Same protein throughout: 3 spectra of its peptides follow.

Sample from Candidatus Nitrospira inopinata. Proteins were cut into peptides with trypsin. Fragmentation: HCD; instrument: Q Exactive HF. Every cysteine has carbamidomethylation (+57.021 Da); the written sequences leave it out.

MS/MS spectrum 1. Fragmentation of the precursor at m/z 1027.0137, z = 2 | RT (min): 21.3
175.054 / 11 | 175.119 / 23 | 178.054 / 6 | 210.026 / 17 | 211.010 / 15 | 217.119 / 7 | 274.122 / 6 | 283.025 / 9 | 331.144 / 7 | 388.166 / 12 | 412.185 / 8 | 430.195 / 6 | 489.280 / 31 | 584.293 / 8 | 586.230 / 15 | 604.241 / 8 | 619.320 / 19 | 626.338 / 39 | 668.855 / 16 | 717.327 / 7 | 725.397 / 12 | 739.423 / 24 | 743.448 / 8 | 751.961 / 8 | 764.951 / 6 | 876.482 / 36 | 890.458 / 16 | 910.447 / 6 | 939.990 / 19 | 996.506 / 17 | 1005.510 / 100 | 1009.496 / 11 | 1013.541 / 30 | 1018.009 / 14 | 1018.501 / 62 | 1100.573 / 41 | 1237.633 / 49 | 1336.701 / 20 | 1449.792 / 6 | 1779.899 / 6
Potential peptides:
1. [Carbamyl]-MVGGSEIVHSHHLHGGSIR (probable)
Ion assignments:
175.054 / 11 = b1 | 175.119 / 23 = y1 | 178.054 / 6 = ? | 210.026 / 17 = ? | 211.010 / 15 = ? | 217.119 / 7 = ? | 274.122 / 6 = b2 | 283.025 / 9 = ? | 331.144 / 7 = b3 | 388.166 / 12 = b4 | 412.185 / 8 = ? | 430.195 / 6 = ? | 489.280 / 31 = y5 | 584.293 / 8 = ? | 586.230 / 15 = b6-H2O | 604.241 / 8 = b6 | 619.320 / 19 = y11^2 | 626.338 / 39 = y6 | 668.855 / 16 = y12^2 | 717.327 / 7 = b7 | 725.397 / 12 = y13^2 | 739.423 / 24 = y7 | 743.448 / 8 = ? | 751.961 / 8 = ? | 764.951 / 6 = ? | 876.482 / 36 = y8 | 890.458 / 16 = y17^2 | 910.447 / 6 = ? | 939.990 / 19 = y18^2 | 996.506 / 17 = y9-NH3 | 1005.510 / 100 = ? | 1009.496 / 11 = ? | 1013.541 / 30 = y9 | 1018.009 / 14 = parent-H2O^2 | 1018.501 / 62 = parent-NH3^2 | 1100.573 / 41 = y10 | 1237.633 / 49 = y11 | 1336.701 / 20 = y12 | 1449.792 / 6 = y13 | 1779.899 / 6 = y17

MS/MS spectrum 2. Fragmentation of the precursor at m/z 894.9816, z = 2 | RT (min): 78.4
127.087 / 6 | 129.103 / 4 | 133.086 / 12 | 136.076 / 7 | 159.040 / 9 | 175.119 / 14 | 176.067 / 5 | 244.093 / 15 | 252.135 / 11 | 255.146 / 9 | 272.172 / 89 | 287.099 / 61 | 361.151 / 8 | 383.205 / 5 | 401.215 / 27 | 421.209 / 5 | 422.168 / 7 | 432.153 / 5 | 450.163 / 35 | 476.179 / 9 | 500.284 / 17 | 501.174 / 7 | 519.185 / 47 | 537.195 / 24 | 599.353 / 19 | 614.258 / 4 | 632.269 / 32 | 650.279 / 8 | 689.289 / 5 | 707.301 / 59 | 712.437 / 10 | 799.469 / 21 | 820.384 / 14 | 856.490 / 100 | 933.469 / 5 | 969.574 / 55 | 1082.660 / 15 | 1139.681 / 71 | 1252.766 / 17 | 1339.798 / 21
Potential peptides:
1. [Carbamyl]-DQYSLGLLGSLVVEPR (probable)
Ion assignments:
127.087 / 6 = ? | 129.103 / 4 = ? | 133.086 / 12 = ? | 136.076 / 7 = imm. Y | 159.040 / 9 = b1 | 175.119 / 14 = y1 | 176.067 / 5 = ? | 244.093 / 15 = ? | 252.135 / 11 = ? | 255.146 / 9 = y2-NH3 | 272.172 / 89 = y2 | 287.099 / 61 = b2 | 361.151 / 8 = ? | 383.205 / 5 = y3-H2O | 401.215 / 27 = y3 | 421.209 / 5 = int YSLG | 422.168 / 7 = a3 | 432.153 / 5 = b3-H2O | 450.163 / 35 = b3 | 476.179 / 9 = ? | 500.284 / 17 = y4 | 501.174 / 7 = ? | 519.185 / 47 = b4-H2O | 537.195 / 24 = b4 | 599.353 / 19 = y5 | 614.258 / 4 = ? | 632.269 / 32 = b5-H2O | 650.279 / 8 = b5 | 689.289 / 5 = b6-H2O | 707.301 / 59 = b6 | 712.437 / 10 = y6 | 799.469 / 21 = y7 | 820.384 / 14 = b7 | 856.490 / 100 = y8 | 933.469 / 5 = b8 | 969.574 / 55 = y9 | 1082.660 / 15 = y10 | 1139.681 / 71 = y11 | 1252.766 / 17 = y12 | 1339.798 / 21 = y13

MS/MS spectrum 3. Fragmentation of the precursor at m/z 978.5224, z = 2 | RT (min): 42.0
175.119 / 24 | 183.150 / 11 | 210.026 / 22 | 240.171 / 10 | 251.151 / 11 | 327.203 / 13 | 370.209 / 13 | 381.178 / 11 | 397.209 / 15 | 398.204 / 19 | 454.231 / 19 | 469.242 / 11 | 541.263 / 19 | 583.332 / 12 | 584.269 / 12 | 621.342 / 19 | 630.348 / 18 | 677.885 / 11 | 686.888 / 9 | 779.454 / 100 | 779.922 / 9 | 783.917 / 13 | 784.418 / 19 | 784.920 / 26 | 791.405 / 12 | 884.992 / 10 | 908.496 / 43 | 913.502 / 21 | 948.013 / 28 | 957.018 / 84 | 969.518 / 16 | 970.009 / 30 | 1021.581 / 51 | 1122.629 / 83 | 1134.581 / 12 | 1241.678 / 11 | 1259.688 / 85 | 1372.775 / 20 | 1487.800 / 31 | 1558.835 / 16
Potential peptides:
1. [Carbamyl]-SGPIADIHTLEPVSAHIR (probable)
Ion assignments:
175.119 / 24 = y1 | 183.150 / 11 = ? | 210.026 / 22 = ? | 240.171 / 10 = ? | 251.151 / 11 = int IH | 327.203 / 13 = ? | 370.209 / 13 = a4 | 381.178 / 11 = ? | 397.209 / 15 = int PIAD | 398.204 / 19 = b4 | 454.231 / 19 = ? | 469.242 / 11 = b5 | 541.263 / 19 = ? | 583.332 / 12 = y5 | 584.269 / 12 = b6 | 621.342 / 19 = y11-H2O^2 | 630.348 / 18 = y11^2 | 677.885 / 11 = y12-H2O^2 | 686.888 / 9 = y12^2 | 779.454 / 100 = y7 | 779.922 / 9 = y14^2 | 783.917 / 13 = ? | 784.418 / 19 = ? | 784.920 / 26 = ? | 791.405 / 12 = ? | 884.992 / 10 = y16^2 | 908.496 / 43 = y8 | 913.502 / 21 = y17^2 | 948.013 / 28 = ? | 957.018 / 84 = ? | 969.518 / 16 = parent-H2O^2 | 970.009 / 30 = parent-NH3^2 | 1021.581 / 51 = y9 | 1122.629 / 83 = y10 | 1134.581 / 12 = ? | 1241.678 / 11 = y11-H2O | 1259.688 / 85 = y11 | 1372.775 / 20 = y12 | 1487.800 / 31 = y13 | 1558.835 / 16 = y14

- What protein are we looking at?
  Plastocyanin-like domain-containing protein (NITINOP_0723, A0A0S4KVS0).